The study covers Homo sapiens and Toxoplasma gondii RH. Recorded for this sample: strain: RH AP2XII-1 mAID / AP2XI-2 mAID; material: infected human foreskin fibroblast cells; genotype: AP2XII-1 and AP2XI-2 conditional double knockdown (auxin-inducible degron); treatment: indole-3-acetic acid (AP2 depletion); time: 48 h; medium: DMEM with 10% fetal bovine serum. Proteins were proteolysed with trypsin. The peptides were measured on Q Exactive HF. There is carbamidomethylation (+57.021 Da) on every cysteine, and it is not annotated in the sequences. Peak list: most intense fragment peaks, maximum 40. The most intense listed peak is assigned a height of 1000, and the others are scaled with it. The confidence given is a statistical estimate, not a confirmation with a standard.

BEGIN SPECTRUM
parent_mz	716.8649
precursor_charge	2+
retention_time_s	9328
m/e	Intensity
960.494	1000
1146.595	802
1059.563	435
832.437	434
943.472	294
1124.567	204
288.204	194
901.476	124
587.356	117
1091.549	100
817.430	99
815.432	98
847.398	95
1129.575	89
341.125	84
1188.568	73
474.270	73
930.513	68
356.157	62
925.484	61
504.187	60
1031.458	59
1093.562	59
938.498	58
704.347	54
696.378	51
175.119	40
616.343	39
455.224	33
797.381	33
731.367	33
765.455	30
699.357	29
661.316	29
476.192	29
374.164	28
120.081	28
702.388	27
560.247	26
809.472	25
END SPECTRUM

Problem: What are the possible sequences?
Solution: ASQSVQNMLADLR
How sure: very high
Also possible: none in contention

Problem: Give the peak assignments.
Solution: 175.119 [y1+] | 288.204 [y2+] | 474.270 [y4+] | 587.356 [y5+] | 832.437 [y7+] | 960.494 [y8+] | 1059.563 [y9+] | 1146.595 [y10+] | 374.164 [b4+] | 943.472 [y8-NH3+] | 1129.575 [y10-NH3+] | 356.157 [b4-H2O+] | 455.224 [b5-H2O+]